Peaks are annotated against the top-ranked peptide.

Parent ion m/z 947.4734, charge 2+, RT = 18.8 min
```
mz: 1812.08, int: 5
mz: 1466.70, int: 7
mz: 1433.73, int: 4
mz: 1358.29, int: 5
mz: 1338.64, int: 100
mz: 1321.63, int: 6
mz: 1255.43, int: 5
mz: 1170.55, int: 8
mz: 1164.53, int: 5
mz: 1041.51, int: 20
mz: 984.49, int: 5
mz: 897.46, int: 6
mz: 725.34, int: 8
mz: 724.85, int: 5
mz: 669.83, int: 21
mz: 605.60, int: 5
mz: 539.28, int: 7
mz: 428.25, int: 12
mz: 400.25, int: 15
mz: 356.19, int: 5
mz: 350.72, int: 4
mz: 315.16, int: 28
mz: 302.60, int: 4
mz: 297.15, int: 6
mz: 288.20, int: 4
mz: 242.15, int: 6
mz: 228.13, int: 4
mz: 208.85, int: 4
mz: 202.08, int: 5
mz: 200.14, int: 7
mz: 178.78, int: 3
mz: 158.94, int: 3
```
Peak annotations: 200.14 (internal-NL-CO) | 202.08 (internal-SN) | 228.13 (internal-NL) | 242.15 (internal-LQ) | 297.15 (b3-H2O) | 315.16 (b3) | 356.19 (internal-NLQ) | 400.25 (a4) | 428.25 (b4) | 539.28 (b5-NH3) | 669.83 (y12^2+) | 724.85 (y13-H2O^2+) | 725.34 (y13-NH3^2+) | 897.46 (y7) | 984.49 (y8) | 1041.51 (y9) | 1170.55 (y10) | 1338.64 (y12) | 1466.70 (y13)
Assignment: LSNLQPAEGSTHNQNKR
Est. probability: 90%
Molecular formula: C77H128N28O28
Monoisotopic mass: 1892.9453 Da
Share of listed intensity explained: 83%
Bond coverage: 7 of 16
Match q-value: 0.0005
Protein match: Large ribosomal subunit protein uL15 (rplO, A5FN02)
Taxon: Flavobacterium johnsoniae

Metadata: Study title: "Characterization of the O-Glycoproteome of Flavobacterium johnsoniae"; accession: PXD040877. The sample was sourced from Flavobacterium johnsoniae UW101. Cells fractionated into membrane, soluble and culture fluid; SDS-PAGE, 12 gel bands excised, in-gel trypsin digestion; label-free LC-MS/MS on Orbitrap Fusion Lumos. The sample: strain: UW101; material: soluble fraction; extract: SDS-PAGE gel bands, trypsin digest. Digested with trypsin. Measured on Orbitrap Fusion Lumos.